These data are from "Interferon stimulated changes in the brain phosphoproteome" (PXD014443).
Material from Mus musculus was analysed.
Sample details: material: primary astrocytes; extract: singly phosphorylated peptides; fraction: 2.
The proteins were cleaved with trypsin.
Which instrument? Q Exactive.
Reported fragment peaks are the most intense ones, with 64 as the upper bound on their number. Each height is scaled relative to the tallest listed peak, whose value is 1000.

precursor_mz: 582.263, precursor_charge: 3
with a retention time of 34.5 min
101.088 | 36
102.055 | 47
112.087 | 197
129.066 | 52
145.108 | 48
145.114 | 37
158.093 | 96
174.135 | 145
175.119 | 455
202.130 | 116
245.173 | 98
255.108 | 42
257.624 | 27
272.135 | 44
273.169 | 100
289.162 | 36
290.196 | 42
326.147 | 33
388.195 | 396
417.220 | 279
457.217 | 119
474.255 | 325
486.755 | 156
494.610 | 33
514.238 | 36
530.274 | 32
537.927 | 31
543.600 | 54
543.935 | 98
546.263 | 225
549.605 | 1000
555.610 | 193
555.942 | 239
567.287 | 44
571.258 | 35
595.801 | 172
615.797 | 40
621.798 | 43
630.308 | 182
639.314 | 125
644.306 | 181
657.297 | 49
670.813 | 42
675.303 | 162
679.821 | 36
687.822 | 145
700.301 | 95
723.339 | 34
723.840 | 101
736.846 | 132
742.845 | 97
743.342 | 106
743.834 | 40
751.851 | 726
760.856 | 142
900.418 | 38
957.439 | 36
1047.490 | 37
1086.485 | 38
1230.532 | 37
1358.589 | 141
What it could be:
- [iTRAQ4plex]-GADS[Phospho]GGEK[iTRAQ4plex]EEGANR	confident, 99%
Modified residues: an iTRAQ 4-plex tag on the N-terminus, phosphorylation on S4 and an iTRAQ 4-plex tag on K8
Elemental formula: C60[13C]6H110N21[15N]2O30P
Calculated mass: 1743.7669 Da
Matched intensity: 67%
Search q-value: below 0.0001
Precursor neutral mass: 1743.767 Da
Ions assigned: p-H3PO4(3+) (549.61), y1 (175.12), b3 (388.20), y7(2+) (474.26), y4 (417.22), y5 (546.26), R-NH3 immonium (112.09), y11-H3PO4(2+) (630.31), b11-H3PO4(2+) (644.31), y10(2+) (595.80), y6 (675.30), b8-H3PO4(2+) (486.76), y12-H3PO4(2+) (687.82), a1 (174.14), b13-H3PO4(2+) (736.85), b4-H3PO4 (457.22), b1 (202.13), b2 (273.17), a2 (245.17), y1-NH3 (158.09), b7-H3PO4 (700.30), int(GA) (129.07), y6-H2O (657.30), cleaved tag (145.11), E immonium (102.06), y2-NH3 (272.14), y9(2+) (567.29), b10-H3PO4(2+) (615.80), b5-H3PO4 (514.24), b12-H3PO4(2+) (679.82), y2 (289.16), b6-H3PO4 (571.26), y13-H3PO4(2+) (723.34)